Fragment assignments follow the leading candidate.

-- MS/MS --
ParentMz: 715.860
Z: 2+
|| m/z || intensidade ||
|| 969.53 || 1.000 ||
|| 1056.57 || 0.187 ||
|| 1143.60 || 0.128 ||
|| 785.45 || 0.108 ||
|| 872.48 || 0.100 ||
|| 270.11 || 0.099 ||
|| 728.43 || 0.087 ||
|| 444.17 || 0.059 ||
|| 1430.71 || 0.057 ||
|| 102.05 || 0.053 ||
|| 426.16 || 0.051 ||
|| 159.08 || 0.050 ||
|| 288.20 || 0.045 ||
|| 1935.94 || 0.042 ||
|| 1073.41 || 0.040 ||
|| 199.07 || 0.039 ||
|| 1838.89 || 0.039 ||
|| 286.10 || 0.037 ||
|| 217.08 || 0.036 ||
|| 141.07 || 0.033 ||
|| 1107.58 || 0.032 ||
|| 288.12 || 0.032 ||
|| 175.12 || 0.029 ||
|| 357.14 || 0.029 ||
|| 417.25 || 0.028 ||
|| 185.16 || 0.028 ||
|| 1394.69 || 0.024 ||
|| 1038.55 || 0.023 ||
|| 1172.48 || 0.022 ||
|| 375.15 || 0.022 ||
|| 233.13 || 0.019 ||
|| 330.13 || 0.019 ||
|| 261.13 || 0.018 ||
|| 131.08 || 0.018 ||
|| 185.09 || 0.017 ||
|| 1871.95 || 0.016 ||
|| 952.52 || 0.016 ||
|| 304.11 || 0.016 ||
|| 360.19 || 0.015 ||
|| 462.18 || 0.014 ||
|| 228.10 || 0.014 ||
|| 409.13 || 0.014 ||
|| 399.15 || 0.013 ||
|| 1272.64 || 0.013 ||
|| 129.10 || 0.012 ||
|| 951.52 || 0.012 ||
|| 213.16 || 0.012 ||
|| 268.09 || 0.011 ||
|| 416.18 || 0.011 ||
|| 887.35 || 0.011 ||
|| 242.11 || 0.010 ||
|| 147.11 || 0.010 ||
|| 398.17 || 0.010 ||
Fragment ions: y1 +R at 175.12; y2 +I at 288.20; y3 +E at 417.25; y6 +PTL at 728.43; y7 +G at 785.45; y8 +S at 872.48; y9 +P at 969.53; y10 +S at 1056.57; y11 +S at 1143.60; y12 +E at 1272.64; b2 +AS at 159.08; b3 +E at 288.12; b4 +S at 375.15; b5 +S at 462.18; y9-H2O at 951.52; y10-H2O at 1038.55; b2-H2O at 141.07; b3-H2O at 270.11; b4-H2O at 357.14; b5-H2O at 444.17; a2 at 131.08; p at 1430.71; internal SP at 185.09; internal SE-H2O at 199.07; internal SE at 217.08; internal PSG at 242.11; internal SES-H2O at 286.10; internal SES at 304.11; immonium E at 102.05
Ranking: {"ASESSPSGPTLEIR": "high"}
Theoretical neutral mass: 1429.7049 Da
Share of listed intensity explained: 83%

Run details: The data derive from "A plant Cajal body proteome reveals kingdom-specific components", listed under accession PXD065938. The sample was obtained from Nicotiana benthamiana. Sample conditions: material: leaf nuclear fractions and isolated Cajal bodies; extract: fluorescence-activated sorted nuclei and particles, crosslink reversed; method: label-free, Orbitrap Exploris 480, top20 HCD; pooled peak list. The proteins had been digested by trypsin. Fragment peaks have been charge-reduced to 1+ wherever their charge could be determined.